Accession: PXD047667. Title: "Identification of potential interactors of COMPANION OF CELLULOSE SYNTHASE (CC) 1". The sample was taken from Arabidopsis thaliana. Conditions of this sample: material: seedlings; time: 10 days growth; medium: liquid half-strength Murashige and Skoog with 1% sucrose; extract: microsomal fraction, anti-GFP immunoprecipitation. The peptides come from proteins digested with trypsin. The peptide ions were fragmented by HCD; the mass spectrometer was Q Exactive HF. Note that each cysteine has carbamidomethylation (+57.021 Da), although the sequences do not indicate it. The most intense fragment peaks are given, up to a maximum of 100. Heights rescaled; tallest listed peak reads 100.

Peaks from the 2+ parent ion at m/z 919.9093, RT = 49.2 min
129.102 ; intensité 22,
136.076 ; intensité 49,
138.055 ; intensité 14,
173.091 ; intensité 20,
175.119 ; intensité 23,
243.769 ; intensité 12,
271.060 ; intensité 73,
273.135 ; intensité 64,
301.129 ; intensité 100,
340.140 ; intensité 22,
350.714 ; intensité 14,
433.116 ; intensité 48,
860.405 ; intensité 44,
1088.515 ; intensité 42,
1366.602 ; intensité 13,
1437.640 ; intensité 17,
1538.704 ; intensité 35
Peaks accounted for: {"imm. Y": 136.076, "int(TA)": 173.091, "y1": 175.119, "a2": 273.135, "b2": 301.129, "y7": 860.405, "y9": 1088.515, "y11": 1366.602, "y12": 1437.640, "y13": 1538.704}
Ranking: {"HYTAYDLDNWNGVDR": 0.90}
Modifications: none
Calculated mass: 1837.8020 Da
Precursor mass error: +1.1 ppm
Matched intensity: 67%
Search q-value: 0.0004
Measured neutral mass: 1837.804 Da
Stretches of unproven order: H1-Y2, Y5-D6, L7-D8, N9-D14